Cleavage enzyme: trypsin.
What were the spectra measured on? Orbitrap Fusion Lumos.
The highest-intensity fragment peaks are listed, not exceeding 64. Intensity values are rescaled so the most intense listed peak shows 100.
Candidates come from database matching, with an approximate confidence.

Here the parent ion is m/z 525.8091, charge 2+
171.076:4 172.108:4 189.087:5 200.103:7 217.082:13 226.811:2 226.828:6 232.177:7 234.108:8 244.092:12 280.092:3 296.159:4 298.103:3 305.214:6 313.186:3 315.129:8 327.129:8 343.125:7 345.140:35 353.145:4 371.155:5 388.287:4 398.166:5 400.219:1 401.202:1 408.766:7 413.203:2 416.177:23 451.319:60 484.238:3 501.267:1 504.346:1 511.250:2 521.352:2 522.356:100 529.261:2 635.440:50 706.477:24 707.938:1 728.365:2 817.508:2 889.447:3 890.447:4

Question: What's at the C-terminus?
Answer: Lysine (K)

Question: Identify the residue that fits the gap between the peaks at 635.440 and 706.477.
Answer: Measured gap 71.037 versus residue mass 71.037: a match to alanine (A).

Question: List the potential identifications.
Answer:
- TDQALAK[+304.2071] (0.98)

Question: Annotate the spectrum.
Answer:
451.319,y1 +K[+304.2071]
522.356,y2 +A
635.440,y3 +L
706.477,y4 +A
217.082,b2 +TD
345.140,b3 +Q
416.177,b4 +A
529.261,b5 +L
504.346,y2-H2O
817.508,y5-NH3
327.129,b3-H2O
398.166,b4-H2O
511.250,b5-H2O
189.087,a2
501.267,a5
172.108,internal QA-CO
200.103,internal QA
244.092,internal DQ
313.186,internal QAL
315.129,internal DQA
305.214,whole tag